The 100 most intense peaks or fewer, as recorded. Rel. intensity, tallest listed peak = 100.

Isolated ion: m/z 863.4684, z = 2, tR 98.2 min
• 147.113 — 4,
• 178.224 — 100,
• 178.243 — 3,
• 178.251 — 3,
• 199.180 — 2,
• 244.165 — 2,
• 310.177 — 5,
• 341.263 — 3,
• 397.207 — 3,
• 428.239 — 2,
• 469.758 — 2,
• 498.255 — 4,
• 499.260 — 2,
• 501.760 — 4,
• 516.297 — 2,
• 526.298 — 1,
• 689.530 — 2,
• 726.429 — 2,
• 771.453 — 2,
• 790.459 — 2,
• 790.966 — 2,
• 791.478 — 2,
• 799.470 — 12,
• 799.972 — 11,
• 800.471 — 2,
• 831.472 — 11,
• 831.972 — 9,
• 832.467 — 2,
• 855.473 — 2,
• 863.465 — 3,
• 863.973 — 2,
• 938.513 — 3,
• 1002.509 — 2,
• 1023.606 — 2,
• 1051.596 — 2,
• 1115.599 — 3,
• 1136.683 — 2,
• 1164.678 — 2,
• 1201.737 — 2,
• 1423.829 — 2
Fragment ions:
831.47  precursor-CH4SO++
831.97  precursor-CH4SO++ iso1
310.18  y2
147.11  y1
498.26  y4
501.76  b8++
397.21  y3
863.47  precursor++
1115.60  b9
938.51  b8-CH4SO
341.26  a3
832.47  precursor-CH4SO++ iso2
1002.51  b8
516.30  b4
791.48  b7-CH4SO
1051.60  b9-CH4SO
428.24  b7++
863.97  precursor++ iso1
726.43  b6
855.47  b7
1164.68  b10-CH4SO
499.26  y4 iso1
Suggested sequence: RVIM(+15.99)PLEM(+15.99)ILTSYK
ID confidence: 0.99
Modifications: oxidation on M4 and oxidation on M8
Chemical formula: C77H132N18O22S2
Theoretical neutral mass: 1724.9205 Da
Bonds covered: 9 of 13

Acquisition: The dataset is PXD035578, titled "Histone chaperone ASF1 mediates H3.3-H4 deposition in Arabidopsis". The sample derives from Arabidopsis thaliana. The study asks whether the Arabidopsis histone chaperone ASF1 works with the HIRA (H3.3) or CAF-1 (H3.1) deposition pathway. Immunoprecipitation-mass spectrometry of tagged ASF1A and ASF1B from inflorescences identified interacting proteins, alongside genetic, chromatin and transcriptomic analyses of asf1 mutants. Conditions of this sample: strain: Col-0; method: IP-MS, 140 min gradient, Orbitrap. The proteins were cleaved with trypsin. Peptides were fragmented with HCD.